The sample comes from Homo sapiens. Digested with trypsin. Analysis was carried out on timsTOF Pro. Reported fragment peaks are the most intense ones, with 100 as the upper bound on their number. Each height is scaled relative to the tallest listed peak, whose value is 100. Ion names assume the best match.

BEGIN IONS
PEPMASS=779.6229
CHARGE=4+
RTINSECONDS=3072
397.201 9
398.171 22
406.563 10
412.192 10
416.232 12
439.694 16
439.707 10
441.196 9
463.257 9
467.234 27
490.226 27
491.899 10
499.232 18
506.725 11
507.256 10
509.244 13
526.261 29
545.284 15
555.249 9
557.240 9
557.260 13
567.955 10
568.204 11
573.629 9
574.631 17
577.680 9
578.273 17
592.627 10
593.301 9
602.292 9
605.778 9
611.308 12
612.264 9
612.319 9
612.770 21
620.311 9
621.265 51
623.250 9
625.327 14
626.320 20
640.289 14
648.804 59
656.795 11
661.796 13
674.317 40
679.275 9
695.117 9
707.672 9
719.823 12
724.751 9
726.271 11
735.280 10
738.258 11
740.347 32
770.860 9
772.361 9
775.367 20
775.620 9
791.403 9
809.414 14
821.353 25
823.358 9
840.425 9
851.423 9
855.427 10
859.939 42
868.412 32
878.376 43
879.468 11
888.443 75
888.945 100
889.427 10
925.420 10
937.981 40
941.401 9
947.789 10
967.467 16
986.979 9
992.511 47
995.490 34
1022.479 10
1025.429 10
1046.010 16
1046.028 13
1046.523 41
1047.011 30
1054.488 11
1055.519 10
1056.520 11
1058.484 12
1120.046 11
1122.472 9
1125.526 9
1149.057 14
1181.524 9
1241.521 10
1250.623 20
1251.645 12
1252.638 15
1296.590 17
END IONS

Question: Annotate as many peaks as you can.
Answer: y16++ M+1 = 888.945, y16++ = 888.443, b10++ = 621.265, b7 = 878.376, y15++ = 859.939, b5 = 674.317, y17++ = 937.981, y18++ = 995.490, y6 = 740.347, y7 = 868.412, b6 = 821.353, p-NH3++++ = 775.367, y11 = 1250.623, y19++ = 1046.010, b7++ = 439.694, y8 = 967.467, b4 = 545.284, b11-H2O++ = 661.796, b3 = 416.232, y5 = 611.308, y9 = 1054.488, y16+++ = 592.627, b10 = 1241.521, b8 = 1025.429, b18-H2O++ = 1022.479, y15+++ = 573.629, y18-NH3++ = 986.979, b10-H2O++ = 612.264, y5-H2O = 593.301, y15-NH3++ = 851.423, p-NH3++++ M+1 = 775.620

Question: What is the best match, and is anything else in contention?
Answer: C[Propionamide]KLEEM[Oxidation]GFTDVGPENKPVSVQETYEAK - 0.99